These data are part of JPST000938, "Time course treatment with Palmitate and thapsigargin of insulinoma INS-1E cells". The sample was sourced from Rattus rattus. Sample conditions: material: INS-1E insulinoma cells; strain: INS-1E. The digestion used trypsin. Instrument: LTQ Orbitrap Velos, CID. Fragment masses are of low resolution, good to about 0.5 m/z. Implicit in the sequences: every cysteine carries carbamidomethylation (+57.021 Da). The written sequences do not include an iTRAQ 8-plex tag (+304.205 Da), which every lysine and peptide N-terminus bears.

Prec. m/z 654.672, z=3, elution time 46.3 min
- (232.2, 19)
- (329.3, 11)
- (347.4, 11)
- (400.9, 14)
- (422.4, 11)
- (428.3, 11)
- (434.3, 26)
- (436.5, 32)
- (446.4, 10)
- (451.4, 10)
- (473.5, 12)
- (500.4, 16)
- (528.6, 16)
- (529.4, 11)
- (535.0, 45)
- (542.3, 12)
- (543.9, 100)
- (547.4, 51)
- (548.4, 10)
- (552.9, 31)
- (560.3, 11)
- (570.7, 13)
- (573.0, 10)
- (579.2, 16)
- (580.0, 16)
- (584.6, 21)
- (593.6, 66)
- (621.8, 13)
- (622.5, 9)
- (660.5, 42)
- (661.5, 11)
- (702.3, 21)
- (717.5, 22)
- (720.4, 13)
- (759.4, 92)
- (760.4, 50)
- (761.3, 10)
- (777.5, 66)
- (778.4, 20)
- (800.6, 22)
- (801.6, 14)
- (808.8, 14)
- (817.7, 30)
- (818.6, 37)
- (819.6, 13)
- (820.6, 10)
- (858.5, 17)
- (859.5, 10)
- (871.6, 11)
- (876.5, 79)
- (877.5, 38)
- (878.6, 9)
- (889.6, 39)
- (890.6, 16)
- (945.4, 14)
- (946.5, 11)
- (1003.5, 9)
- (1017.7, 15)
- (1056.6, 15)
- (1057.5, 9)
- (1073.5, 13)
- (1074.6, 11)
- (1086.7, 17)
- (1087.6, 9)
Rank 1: EILGTAQS[Dehydrated]VGCNVDGR
How sure: 0.80
Alternative assignments: EILGT[Dehydrated]AQSVGCNVDGR (confidence 0.10)
Same sequence; the site is what is uncertain.
Observed mass: 1960.994 Da
Assigned peaks for the first candidate: b8^2+ 543.9 | y8 876.5 | b9^2+ 593.6 | y7 777.5 | b2 547.4 | b8-18^2+ 535.0 | b3 660.5 | b6 889.6 | y8 M+1 877.5 | b5 818.6 | b1 434.3 | b5-18 800.6 | b4 717.5 | b9-18^2+ 584.6 | y7 M+1 778.4 | y2 232.2 | y8-18 858.5 | b8 1086.7 | b6 M+1 890.6 | y10-17 1056.6 | b7 1017.7 | b5-18 M+1 801.6 | b13^2+ 808.8 | y9 945.4 | y6 720.4 | y10 1073.5 | b5 M+1 819.6 | y9^2+ 473.5 | y5-18 542.3 | y10 M+1 1074.6 | b3 M+1 661.5 | y3 347.4 | y4-18 428.3 | y5 560.3 | y9 M+1 946.5 | y11^2+ 573.0 | b2 M+1 548.4 | y4 446.4 | y8-18 M+1 859.5 | b8 M+1 1087.6 | y10-17 M+1 1057.5